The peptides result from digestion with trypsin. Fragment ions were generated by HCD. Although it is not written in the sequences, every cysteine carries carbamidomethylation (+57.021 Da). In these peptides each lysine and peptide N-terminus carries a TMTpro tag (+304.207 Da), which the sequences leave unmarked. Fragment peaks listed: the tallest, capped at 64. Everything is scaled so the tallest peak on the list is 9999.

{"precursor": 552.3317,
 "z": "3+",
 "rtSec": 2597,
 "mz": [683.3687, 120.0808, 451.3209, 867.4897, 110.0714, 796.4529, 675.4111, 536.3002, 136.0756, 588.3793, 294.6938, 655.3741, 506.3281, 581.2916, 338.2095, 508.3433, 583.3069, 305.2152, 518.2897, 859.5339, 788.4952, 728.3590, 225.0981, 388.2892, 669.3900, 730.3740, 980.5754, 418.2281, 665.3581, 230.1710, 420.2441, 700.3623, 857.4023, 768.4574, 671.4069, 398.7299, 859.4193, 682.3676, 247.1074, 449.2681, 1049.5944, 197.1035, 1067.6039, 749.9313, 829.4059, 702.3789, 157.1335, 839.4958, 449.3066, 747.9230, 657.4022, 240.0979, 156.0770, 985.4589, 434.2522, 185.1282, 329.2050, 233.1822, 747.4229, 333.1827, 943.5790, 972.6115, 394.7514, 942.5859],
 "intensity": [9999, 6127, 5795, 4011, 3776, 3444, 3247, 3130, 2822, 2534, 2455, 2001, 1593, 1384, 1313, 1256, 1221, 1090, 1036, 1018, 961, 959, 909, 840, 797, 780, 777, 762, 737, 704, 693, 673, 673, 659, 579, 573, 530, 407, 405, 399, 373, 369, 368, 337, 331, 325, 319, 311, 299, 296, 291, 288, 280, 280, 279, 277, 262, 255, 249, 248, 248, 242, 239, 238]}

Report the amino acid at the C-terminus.
Lysine [K].

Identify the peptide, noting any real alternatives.
1. GSSFIALSHK (confidence 99%)

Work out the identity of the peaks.
110.0714  imm H
120.0808  imm F
157.1335  IA-28 internal
185.1282  IA internal
197.1035  SH-28 internal
225.0981  SH internal
294.6938  y2^2+
305.2152  intact tag
329.2050  y3-18^2+
338.2095  y3^2+
394.7514  y4^2+
449.2681  b2
451.3209  y1
518.2897  b3-18
536.3002  b3
588.3793  y2
655.3741  a4
657.4022  y3-18
665.3581  b4-18
675.4111  y3
683.3687  b4
768.4574  a5
788.4952  y4
796.4529  b5
839.4958  a6
859.5339  y5
867.4897  b6
972.6115  y6
980.5754  b7
1049.5944  b8-18
1067.6039  b8